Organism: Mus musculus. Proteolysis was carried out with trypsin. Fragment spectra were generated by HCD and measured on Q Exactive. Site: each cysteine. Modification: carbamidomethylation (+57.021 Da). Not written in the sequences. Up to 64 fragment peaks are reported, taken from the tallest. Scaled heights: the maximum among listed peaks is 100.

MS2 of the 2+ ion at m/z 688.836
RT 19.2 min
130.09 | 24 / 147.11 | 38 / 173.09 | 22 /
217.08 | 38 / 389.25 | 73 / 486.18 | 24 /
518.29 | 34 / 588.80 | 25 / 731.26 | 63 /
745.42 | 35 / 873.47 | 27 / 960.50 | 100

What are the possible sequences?
EASESQNLEK(+114.04)K (probable)

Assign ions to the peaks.
130.09 (y_1-NH3) | 147.11 (y_1) | 173.09 (a_2) | 217.08 (int. SE) | 389.25 (y_2) | 486.18 (b_5-H2O) | 518.29 (y_3) | 588.80 (y_9++) | 745.42 (y_5) | 873.47 (y_6) | 960.50 (y_7)

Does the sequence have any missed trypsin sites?
No.

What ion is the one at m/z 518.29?
The peak at m/z 518.29 is assigned to y_3, which represents the last 3 residues (EKK), charge 1+.